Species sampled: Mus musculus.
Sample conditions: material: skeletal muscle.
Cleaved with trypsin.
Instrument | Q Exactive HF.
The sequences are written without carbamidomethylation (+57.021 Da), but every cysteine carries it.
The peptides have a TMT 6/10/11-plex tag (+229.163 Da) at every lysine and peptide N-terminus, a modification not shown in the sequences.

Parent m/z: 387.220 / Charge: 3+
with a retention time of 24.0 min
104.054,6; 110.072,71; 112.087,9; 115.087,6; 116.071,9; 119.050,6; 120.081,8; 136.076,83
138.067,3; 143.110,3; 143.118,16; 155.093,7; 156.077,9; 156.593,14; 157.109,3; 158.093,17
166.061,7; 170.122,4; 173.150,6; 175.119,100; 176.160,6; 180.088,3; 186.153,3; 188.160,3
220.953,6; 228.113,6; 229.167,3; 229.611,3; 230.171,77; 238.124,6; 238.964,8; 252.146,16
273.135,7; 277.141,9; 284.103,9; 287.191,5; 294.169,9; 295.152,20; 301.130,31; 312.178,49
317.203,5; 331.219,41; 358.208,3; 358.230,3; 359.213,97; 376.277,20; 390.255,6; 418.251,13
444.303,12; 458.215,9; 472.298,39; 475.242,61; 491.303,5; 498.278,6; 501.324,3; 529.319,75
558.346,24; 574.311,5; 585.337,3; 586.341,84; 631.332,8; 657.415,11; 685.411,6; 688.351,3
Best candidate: ELGGVYHR
Confidence: secure
Not ruled out: none
Modified residues: only the fixed ones; Formula: C49[13C]4H83N14[15N]O14; Monoisotopic mass: 1158.6348 Da; Bond coverage: 7 of 7; Protein's organism: Mus musculus
Peak assignments:
- 175.119: y(1)
- 359.213: b(1)
- 586.341: b(4)
- 136.076: Y immonium
- 230.171: tag ion
- 529.319: b(3)
- 110.072: H immonium
- 475.242: y(3)
- 312.178: y(2)
- 331.219: a(1)
- 472.298: b(2)
- 301.130: internal-YH
- 558.346: a(4)
- 295.152: y(2)-NH3
- 158.093: y(1)-NH3
- 156.593: y(2)(2+)
- 444.303: a(2)
- 657.415: a(5)
- 112.087: R-NH3 immonium
- 294.169: y(2)-H2O
- 458.215: y(3)-NH3
- 631.332: y(5)
- 273.135: internal-YH-CO
- 238.124: y(3)(2+)
- 685.411: b(5)
- 574.311: y(4)
- 688.351: y(6)
- 157.109: y(1)-H2O
- 229.611: y(3)-NH3(2+)
- 501.324: a(3)